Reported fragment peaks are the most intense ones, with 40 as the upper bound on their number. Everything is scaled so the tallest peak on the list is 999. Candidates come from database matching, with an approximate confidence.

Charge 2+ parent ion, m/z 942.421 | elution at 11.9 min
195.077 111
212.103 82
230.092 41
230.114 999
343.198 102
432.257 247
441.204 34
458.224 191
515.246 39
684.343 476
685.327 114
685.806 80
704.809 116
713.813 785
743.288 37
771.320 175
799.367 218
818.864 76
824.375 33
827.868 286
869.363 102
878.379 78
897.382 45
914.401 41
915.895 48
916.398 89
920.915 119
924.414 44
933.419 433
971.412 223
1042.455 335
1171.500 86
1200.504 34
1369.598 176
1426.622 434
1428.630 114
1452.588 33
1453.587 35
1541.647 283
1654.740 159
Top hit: TQLDGPTEAGDDHDREK
Match confidence: confident
Matched intensity: 87%
Bonds covered: 12 of 16
Protein match: Polyketide cyclase (GPY51_03975, A0A6L9JJG7)
Location: 119-135
Protein's organism: Photorhabdus laumondii
Precursor neutral mass: 1882.827 Da
Fragment assignments:
212.103,b2-H2O
230.114,b2
343.198,b3
432.257,y3
458.224,b4
515.246,b5
684.343,y5
704.809,y13-H2O 2+
713.813,y13 2+
771.320,y14 2+
799.367,y6
818.864,y15-H2O 2+
824.375,b8-H2O
827.868,y15 2+
869.363,b16 2+
914.401,y7
933.419,p-H2O 2+
971.412,y8
1042.455,y9
1171.500,y10
1200.504,b12
1369.598,y12
1426.622,y13
1452.588,b14
1453.587,b14 isotope
1541.647,y14
1654.740,y15

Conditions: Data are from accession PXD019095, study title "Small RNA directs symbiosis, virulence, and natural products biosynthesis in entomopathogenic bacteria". Organism(s): Photorhabdus laumondii. Peptides were generated by digestion with trypsin. Instrument = Q Exactive.